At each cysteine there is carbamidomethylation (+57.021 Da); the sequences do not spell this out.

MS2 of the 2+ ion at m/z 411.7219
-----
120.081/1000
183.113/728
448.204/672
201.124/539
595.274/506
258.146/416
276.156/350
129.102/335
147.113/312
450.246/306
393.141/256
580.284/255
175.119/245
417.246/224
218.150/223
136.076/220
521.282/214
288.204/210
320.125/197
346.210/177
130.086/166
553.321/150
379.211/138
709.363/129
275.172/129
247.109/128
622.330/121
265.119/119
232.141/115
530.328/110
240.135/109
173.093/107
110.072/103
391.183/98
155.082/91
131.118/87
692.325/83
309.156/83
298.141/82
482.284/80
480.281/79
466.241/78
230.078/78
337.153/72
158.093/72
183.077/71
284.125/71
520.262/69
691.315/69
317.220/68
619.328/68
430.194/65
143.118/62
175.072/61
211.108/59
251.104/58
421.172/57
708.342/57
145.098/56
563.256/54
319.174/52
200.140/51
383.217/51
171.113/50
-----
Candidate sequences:
#1 EYLAAGAK, probability 99%
Modified residues: none; Molecular formula: C37H59N9O12; Calculated monoisotopic mass: 821.4283 Da; Protein: ESX-1 secretion-associated protein EspB (espB, P9WJD9)
Interpreted peaks:
-----
120.081/1000 unassigned
183.113/728 unassigned
448.204/672 unassigned
201.124/539 y2-NH3
595.274/506 unassigned
258.146/416 y3-NH3
276.156/350 unassigned
129.102/335 y1-H2O
147.113/312 y1
450.246/306 unassigned
393.141/256 unassigned
580.284/255 unassigned
175.119/245 unassigned
417.246/224 y5
218.150/223 y2
136.076/220 imm. Y
521.282/214 unassigned
288.204/210 unassigned
320.125/197 unassigned
346.210/177 y4
130.086/166 y1-NH3
553.321/150 unassigned
379.211/138 unassigned
709.363/129 unassigned
275.172/129 y3
247.109/128 unassigned
622.330/121 unassigned
265.119/119 a2
232.141/115 unassigned
530.328/110 y6
240.135/109 unassigned
173.093/107 unassigned
110.072/103 unassigned
391.183/98 unassigned
155.082/91 unassigned
131.118/87 unassigned
692.325/83 unassigned
309.156/83 unassigned
298.141/82 unassigned
482.284/80 unassigned
480.281/79 unassigned
466.241/78 unassigned
230.078/78 unassigned
337.153/72 unassigned
158.093/72 unassigned
183.077/71 unassigned
284.125/71 unassigned
520.262/69 unassigned
691.315/69 unassigned
317.220/68 unassigned
619.328/68 unassigned
430.194/65 unassigned
143.118/62 unassigned
175.072/61 unassigned
211.108/59 unassigned
251.104/58 unassigned
421.172/57 unassigned
708.342/57 unassigned
145.098/56 unassigned
563.256/54 unassigned
319.174/52 unassigned
200.140/51 y2-H2O
383.217/51 unassigned
171.113/50 unassigned
-----
Apparently also in the isolation window: LQNFSGR (2+, m/z 411.22): 175.119 y1, 232.141 y2, 319.174 y3, 466.241 y4, 580.284 y5, 708.342 y6

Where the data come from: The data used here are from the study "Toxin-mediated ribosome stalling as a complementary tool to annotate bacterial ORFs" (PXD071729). The origin of the sample is Mycobacterium tuberculosis H37Rv. The digestion used trypsin. Data were collected on Orbitrap Eclipse.